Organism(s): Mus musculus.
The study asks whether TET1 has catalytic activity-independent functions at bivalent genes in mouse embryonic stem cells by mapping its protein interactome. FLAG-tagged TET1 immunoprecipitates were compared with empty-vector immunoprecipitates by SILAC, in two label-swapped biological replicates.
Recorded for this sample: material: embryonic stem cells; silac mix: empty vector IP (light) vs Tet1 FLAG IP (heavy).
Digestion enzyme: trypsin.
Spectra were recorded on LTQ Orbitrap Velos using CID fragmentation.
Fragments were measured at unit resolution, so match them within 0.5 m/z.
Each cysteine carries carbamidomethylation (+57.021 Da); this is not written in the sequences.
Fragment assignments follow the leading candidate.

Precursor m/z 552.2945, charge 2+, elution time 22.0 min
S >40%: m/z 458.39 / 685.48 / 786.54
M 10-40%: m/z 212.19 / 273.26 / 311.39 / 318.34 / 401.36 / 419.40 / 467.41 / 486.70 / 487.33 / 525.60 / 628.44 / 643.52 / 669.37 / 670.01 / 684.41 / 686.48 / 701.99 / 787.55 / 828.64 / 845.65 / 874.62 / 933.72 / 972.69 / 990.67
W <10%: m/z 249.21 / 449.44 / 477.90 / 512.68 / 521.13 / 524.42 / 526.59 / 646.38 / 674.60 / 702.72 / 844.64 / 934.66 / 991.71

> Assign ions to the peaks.
212.19 is y_2 | 311.39 is y_3 | 318.34 is b_3 | 401.36 is b_4-H2O | 419.40 is b_4 | 458.39 is b_5-H2O | 467.41 is y_9++ | 524.42 is y_5-NH3 | 628.44 is y_6 | 646.38 is b_7-H2O | 685.48 is y_7 | 686.48 is y_7 13C | 786.54 is y_8 | 787.55 is y_8 13C | 874.62 is b_9-H2O | 933.72 is y_9 | 934.66 is y_9 13C | 990.67 is y_10 | 991.71 is y_10 13C

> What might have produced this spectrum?
IGFTGSTEVGK(+8)
ID confidence: confident
Could also be: none